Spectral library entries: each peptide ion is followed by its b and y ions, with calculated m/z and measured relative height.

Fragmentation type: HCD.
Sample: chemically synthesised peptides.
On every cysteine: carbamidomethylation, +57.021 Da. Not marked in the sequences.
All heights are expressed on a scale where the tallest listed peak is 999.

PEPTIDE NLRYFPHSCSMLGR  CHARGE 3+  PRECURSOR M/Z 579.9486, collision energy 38
175.119 234 y1
228.134 49 b2
232.140 60 y2
274.153 17 b4(2+)
345.224 64 y3
347.687 83 b5(2+)
384.235 146 b3
396.214 79 b6(2+)
464.743 106 b7(2+)
474.213 75 y8(2+)
476.265 104 y4
508.259 95 b8(2+)
522.739 69 y9(2+)
547.299 447 b4
563.297 285 y5
588.274 36 b9(2+)
631.790 44 b10(2+)
694.367 999 b5
723.328 342 y6
755.856 15 y12(2+)
791.420 85 b6
810.360 826 y7
928.479 79 b7
947.419 153 y8
1044.471 57 y9

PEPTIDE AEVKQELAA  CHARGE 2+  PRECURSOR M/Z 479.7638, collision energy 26
161.092 665 y2
201.087 467 b2
274.176 25 y3
300.155 80 b3
343.179 178 b6(2+)
379.724 18 y7(2+)
399.721 265 b7(2+)
428.250 21 b4
435.240 102 b8(2+)
444.245 7 y8(2+)
531.277 15 y5
556.309 63 b5
659.372 192 y6
685.352 932 b6
758.441 364 y7
798.436 999 b7
869.473 196 b8
887.483 18 y8

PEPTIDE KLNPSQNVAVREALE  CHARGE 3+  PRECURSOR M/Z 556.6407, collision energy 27
148.060 428 y1
242.186 24 b2
261.145 107 y2
270.661 7 b5(2+)
332.182 5 y3
334.690 17 b6(2+)
356.229 160 b3
358.701 3 y6(2+)
391.711 190 b7(2+)
394.219 26 y7(2+)
441.246 150 b8(2+)
443.753 9 y8(2+)
453.282 12 b4
461.224 4 y4
476.764 23 b9(2+)
500.775 5 y9(2+)
540.314 49 b5
604.349 34 b11(2+)
617.325 105 y5
656.846 29 y12(2+)
668.373 183 b6
668.870 71 b12(2+)
704.389 449 b13(2+)
716.394 330 y6
760.931 511 b14(2+)
770.410 10 y14(2+)
782.416 516 b7
787.431 999 y7
881.484 56 b8
886.499 68 y8
952.521 21 b9
1000.542 48 y9

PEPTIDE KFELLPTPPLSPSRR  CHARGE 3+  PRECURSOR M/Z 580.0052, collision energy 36
175.119 199 y1
258.156 57 y4(2+)
276.171 84 b2
301.672 32 y5(2+)
358.214 21 y6(2+)
405.213 65 b3
406.741 156 y7(2+)
455.267 999 y8(2+)
505.791 118 y9(2+)
515.305 88 y4
518.297 92 b4
554.317 674 y10(2+)
602.337 82 y5
610.859 264 y11(2+)
631.381 112 b5
667.401 202 y12(2+)
715.421 45 y6
731.922 337 y13(2+)
805.457 290 y14(2+)
812.474 153 y7
829.482 48 b7
909.526 136 y8
1010.574 33 y9
1107.627 105 y10

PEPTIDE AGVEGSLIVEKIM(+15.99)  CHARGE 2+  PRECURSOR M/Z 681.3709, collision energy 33
129.066 58 b2
166.053 356 y1
228.134 624 b3
279.137 394 y2
357.177 164 b4
374.717 18 y6(2+)
407.232 815 y3
414.198 68 b5
501.230 77 b6
536.275 702 y4
567.807 8 y10(2+)
614.314 109 b7
617.342 30 y11(2+)
635.343 999 y5
727.398 75 b8
748.427 602 y6
826.467 22 b9
861.511 197 y7
948.543 115 y8
955.509 14 b10
1005.565 290 y9
1134.608 124 y10
1196.688 29 b12

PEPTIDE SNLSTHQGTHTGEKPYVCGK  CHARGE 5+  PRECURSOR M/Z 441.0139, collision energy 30
147.113 912 y1
202.082 637 b2
204.134 176 y2
362.178 743 y6(2+)
364.165 757 y3
426.226 176 y7(2+)
463.233 377 y4
503.246 205 b5
566.939 375 y15(3+)
569.782 369 y10(2+)
600.621 203 y16(3+)
611.284 234 b12(2+)
626.297 384 y5
717.346 244 y13(2+)
723.349 999 y6
781.375 325 y14(2+)
1037.508 183 y9

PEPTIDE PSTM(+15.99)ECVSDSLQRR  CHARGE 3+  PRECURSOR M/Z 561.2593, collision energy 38
175.119 400 y1
185.092 369 b2
286.140 71 b3
330.201 999 y5(2+)
387.714 41 y6(2+)
431.230 121 y7(2+)
433.175 49 b4
480.765 144 y8(2+)
560.780 563 y9(2+)
625.301 533 y10(2+)
659.395 381 y5
698.819 178 y11(2+)
749.343 203 y12(2+)
754.329 41 b13(2+)
792.859 446 y13(2+)
861.454 78 y7

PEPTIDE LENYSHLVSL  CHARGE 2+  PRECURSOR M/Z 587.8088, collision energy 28
110.071 26 imm H
132.102 315 y1
219.134 999 y2
243.134 693 b2
318.202 28 y3
357.177 138 b3
372.669 82 b6(2+)
429.211 196 b7(2+)
431.286 15 y4
466.745 21 y8(2+)
478.745 36 b8(2+)
520.240 23 b4
522.261 65 b9(2+)
531.267 24 y9(2+)
568.345 83 y5
607.272 18 b5
655.377 139 y6
744.331 273 b6
818.441 118 y7
857.415 474 b7
932.484 678 y8
956.484 623 b8
1043.516 191 b9
1061.526 213 y9

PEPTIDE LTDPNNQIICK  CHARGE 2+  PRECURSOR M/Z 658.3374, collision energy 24
147.113 745 y1
215.139 586 b2
307.143 461 y2
330.166 532 b3
420.228 267 y3
493.758 999 y8(2+)
551.271 730 y9(2+)
986.509 664 y8

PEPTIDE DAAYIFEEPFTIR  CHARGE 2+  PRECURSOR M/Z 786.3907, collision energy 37
175.119 151 y1
187.071 601 b2
258.108 999 b3
288.203 39 y2
389.251 41 y3
421.172 202 b4
534.256 18 b5
536.319 17 y4
633.372 561 y5
762.414 216 y6
891.457 241 y7
1038.526 707 y8
1151.609 283 y9
1314.673 49 y10
1385.710 7 y11

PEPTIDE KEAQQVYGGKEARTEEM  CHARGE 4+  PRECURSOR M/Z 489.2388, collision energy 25
150.058 89 y1
229.124 29 b4(2+)
258.145 6 b2
279.101 3 y2
293.153 127 b5(2+)
329.182 32 b3
342.687 50 b6(2+)
424.196 42 y11(3+)
457.241 70 b4
497.237 9 y8(2+)
499.905 3 y13(3+)
525.748 17 y9(2+)
554.259 238 y10(2+)
559.285 25 b15(3+)
585.299 270 b5
602.299 358 b16(3+)
609.284 3 y16(3+)
635.790 999 y11(2+)
665.292 3 y5
684.367 71 b6
685.324 159 y12(2+)
736.329 7 y6
749.354 17 y13(2+)
865.372 10 y7
993.467 2 y8